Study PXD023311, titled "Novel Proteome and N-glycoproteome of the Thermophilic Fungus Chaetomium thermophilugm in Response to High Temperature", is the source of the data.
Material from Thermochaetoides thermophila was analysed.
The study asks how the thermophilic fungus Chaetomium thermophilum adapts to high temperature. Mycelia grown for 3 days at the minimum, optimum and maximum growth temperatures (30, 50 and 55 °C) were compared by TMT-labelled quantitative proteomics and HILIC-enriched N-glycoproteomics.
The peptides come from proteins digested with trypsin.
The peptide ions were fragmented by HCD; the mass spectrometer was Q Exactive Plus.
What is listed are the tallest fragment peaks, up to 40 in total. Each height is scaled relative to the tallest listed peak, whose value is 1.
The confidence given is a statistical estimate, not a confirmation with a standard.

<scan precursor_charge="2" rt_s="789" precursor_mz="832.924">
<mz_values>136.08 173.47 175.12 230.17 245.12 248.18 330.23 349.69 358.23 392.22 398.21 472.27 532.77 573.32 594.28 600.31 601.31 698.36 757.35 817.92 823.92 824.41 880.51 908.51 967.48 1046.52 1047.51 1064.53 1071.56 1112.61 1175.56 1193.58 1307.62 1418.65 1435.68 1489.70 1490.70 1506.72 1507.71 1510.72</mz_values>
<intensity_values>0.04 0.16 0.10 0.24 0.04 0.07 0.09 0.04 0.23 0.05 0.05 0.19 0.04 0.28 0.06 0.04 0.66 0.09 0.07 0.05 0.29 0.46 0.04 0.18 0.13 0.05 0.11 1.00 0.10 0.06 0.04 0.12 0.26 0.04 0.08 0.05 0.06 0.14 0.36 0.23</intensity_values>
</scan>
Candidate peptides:
  [+229.1629]-QNEPPIYSASSSR, 0.99
Calculated mass: 1663.8369 Da
Matched intensity: 77%
Backbone bonds with an ion: 7 of 12
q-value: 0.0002
From protein: Uncharacterized protein (CTHT_0067880, G0SGX2)
Neutral mass: 1663.833 Da
Peak identities: 175.12 y1 | 594.28 y6 | 757.35 y7 | 967.48 y9 | 1064.53 y10 | 532.77 y10++ | 1193.58 y11 | 1307.62 y12 | 358.23 b1 | 472.27 b2 | 601.31 b3 | 698.36 b4 | 908.51 b6 | 1071.56 b7 | 245.12 y2-NH3 | 1046.52 y10-H2O | 1047.51 y10-NH3 | 1175.56 y11-H2O | 330.23 a1 | 573.32 a3 | 880.51 a6 | 823.92 parent-H2O++ | 824.41 parent-NH3++ | 136.08 immonium Y | 230.17 intact tag